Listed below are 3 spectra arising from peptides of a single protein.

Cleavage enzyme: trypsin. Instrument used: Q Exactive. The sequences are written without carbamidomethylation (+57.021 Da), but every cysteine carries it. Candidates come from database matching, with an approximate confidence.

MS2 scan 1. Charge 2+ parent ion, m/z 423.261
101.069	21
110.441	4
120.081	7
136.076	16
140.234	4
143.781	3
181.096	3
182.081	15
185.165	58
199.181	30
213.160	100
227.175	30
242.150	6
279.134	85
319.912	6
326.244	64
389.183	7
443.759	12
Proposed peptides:
  VILIQPY [98%]
Fragment assignments: Imm-Y (136.076) | y1 (182.081) | a2 (185.165) | internal-IL-CO (199.181) | b2 (213.160) | internal-IL (227.175) | internal-IQ (242.150) | y2 (279.134) | b3 (326.244) | y3-H2O (389.183)

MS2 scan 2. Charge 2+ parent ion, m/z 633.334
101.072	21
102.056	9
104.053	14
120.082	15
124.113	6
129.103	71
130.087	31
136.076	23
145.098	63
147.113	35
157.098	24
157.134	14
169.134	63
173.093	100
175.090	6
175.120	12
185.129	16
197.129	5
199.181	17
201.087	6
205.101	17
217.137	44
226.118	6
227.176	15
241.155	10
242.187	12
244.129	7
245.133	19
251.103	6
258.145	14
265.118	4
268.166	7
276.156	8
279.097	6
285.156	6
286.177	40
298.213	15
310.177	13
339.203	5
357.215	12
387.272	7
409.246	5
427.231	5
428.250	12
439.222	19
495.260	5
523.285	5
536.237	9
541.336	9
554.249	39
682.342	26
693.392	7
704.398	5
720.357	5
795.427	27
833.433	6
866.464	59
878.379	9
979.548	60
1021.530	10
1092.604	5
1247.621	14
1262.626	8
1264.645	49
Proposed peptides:
  IMAEQGLNVYK [99%]
Fragment assignments: Imm-Q (101.072) | Imm-E (102.056) | Imm-M (104.053) | y1-H2O (129.103) | y1-NH3 (130.087) | Imm-Y (136.076) | y1 (147.113) | a2 (217.137) | b2 (245.133) | y2 (310.177) | y3 (409.246) | y4 (523.285) | y6 (693.392) | y9 (1021.530)
Further peaks fit a co-eluting peptide: TAILALKDYEK [z=2] - b2 (173.093) | y2 (276.156) | b3 (286.177) | y3 (439.222) | y4 (554.249) | y5 (682.342) | y6 (795.427) | y7 (866.464) | y8 (979.548)

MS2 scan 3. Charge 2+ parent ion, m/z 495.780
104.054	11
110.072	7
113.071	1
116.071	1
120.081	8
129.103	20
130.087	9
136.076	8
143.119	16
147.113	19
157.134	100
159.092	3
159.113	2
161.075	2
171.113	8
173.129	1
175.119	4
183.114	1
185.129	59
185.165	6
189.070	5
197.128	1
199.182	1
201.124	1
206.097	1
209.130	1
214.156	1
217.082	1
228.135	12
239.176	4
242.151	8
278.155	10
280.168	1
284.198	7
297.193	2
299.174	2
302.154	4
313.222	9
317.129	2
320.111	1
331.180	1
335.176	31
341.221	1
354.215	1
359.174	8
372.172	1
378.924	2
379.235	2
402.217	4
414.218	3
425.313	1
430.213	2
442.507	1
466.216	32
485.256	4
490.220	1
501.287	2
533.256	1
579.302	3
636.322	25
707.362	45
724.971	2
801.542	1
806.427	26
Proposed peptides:
  ALVAGIMGMK [99%]
Fragment assignments: Imm-M (104.054) | y1-H2O (129.103) | y1-NH3 (130.087) | internal-VA-CO (143.119) | y1 (147.113) | a2 (157.134) | internal-MG-CO (161.075) | internal-VA (171.113) | b2 (185.129) | internal-MG (189.070) | internal-VAG (228.135) | internal-AGI (242.151) | y2 (278.155) | b3 (284.198) | internal-GIM (302.154) | internal-MGM (320.111) | y3 (335.176) | internal-LVAG (341.221) | internal-GIMG (359.174) | y4 (466.216) | y5 (579.302) | y6 (636.322) | y7 (707.362) | y8 (806.427)

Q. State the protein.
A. L-serine dehydratase (sdaAB, A0A0B7GT57, Treponema phagedenis).

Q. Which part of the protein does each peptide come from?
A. ALVAGIMGMK (60-69), IMAEQGLNVYK (164-174), VILIQPY (214-220).

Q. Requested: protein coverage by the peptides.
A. Of the 220 residues in the protein, the peptides cover 28, or 13%.